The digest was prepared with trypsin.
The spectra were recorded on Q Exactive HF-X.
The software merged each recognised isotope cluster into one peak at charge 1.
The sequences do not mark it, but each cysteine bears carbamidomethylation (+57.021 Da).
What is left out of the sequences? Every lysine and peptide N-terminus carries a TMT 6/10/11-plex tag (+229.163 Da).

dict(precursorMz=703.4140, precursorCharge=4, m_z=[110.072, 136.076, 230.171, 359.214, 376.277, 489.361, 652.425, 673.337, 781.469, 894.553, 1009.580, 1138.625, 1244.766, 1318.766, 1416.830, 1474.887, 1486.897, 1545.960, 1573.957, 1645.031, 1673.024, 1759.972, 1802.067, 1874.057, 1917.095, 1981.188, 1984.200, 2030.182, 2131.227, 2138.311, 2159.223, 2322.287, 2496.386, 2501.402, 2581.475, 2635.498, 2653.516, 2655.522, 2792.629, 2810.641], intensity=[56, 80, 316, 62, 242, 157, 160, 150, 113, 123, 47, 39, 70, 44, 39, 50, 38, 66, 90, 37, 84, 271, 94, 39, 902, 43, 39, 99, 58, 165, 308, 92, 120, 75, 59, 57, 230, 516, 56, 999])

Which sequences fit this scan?
1) EAQDSKKVVEDIEYLK, probability 99%

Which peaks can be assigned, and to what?
* 136.076 = imm Y
* 230.171 = intact tag
* 359.214 = b1
* 376.277 = y1
* 489.361 = y2
* 652.425 = y3
* 673.337 = b4
* 781.469 = y4
* 894.553 = y5
* 1009.580 = y6
* 1138.625 = y7
* 1474.887 = b7
* 1545.960 = a8
* 1573.957 = b8
* 1645.031 = a9
* 1673.024 = b9
* 1802.067 = b10
* 1917.095 = b11
* 2030.182 = b12
* 2131.227 = a13
* 2138.311 = y12
* 2159.223 = b13
* 2322.287 = b14
* 2810.641 = precursor

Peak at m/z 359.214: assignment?
The ion observed at m/z 359.214 is b1. It represents the first residue (E), charge 1+.